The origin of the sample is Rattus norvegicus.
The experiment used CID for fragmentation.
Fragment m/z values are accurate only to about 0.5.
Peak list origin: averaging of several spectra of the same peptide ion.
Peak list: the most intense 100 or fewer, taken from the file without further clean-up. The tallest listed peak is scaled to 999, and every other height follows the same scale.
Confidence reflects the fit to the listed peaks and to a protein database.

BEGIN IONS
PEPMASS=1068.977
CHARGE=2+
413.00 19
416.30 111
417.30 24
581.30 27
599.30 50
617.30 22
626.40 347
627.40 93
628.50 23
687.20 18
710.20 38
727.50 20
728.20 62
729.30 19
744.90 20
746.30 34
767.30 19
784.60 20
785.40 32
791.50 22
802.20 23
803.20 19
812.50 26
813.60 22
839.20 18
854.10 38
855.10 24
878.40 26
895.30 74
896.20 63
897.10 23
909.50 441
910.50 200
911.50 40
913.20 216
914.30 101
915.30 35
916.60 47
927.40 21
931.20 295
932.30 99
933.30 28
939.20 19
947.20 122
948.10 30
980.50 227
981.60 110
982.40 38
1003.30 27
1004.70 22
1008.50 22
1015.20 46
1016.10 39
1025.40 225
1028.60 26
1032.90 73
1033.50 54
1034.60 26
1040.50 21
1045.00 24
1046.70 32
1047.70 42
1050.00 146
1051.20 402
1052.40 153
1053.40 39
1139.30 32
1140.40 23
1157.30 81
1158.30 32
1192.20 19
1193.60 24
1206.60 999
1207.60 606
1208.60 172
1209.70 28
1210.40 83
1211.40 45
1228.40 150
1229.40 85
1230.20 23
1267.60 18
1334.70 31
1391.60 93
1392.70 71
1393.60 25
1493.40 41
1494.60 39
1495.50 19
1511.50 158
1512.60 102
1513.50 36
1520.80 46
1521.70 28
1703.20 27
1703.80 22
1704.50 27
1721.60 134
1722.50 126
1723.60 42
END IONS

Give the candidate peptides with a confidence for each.
EDGEGEEGQPEAPWPLPSGR (confidence 0.99)

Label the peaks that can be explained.
413.00 is b4-H2O, 416.30 is y4, 417.30 is y4+i, 599.30 is b6-H2O, 617.30 is b6, 626.40 is y6, 627.40 is y6+i, 728.20 is b7-H2O, 729.30 is b7-H2O+i, 746.30 is b7, 812.50 is y7, 909.50 is y8, 910.50 is y8+i, 913.20 is b9-H2O, 931.20 is b9, 932.30 is b9+i, 947.20 is y18^2, 980.50 is y9, 981.60 is y9+i, 1139.30 is b11-H2O, 1157.30 is b11, 1158.30 is b11+i, 1206.60 is y11, 1207.60 is y11+i, 1210.40 is b12-H2O, 1228.40 is b12, 1229.40 is b12+i, 1334.70 is y12, 1391.60 is y13, 1392.70 is y13+i, 1493.40 is b14-H2O, 1511.50 is b14, 1512.60 is b14+i, 1520.80 is y14, 1521.70 is y14+i, 1703.80 is b16-H2O, 1721.60 is b16, 1722.50 is b16+i

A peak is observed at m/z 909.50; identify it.
m/z: 909.50 | Ion: y8 | Description: the last 8 residues (PWPLPSGR), charge 1+

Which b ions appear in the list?
b6, b7, b9, b11, b12, b14 and b16.

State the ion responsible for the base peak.
It is y11 at m/z 1206.60: the last 11 residues (PEAPWPLPSGR), charge 1+.

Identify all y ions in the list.
y4, y6, y7, y8, y9, y11, y12, y13, y14 and y18.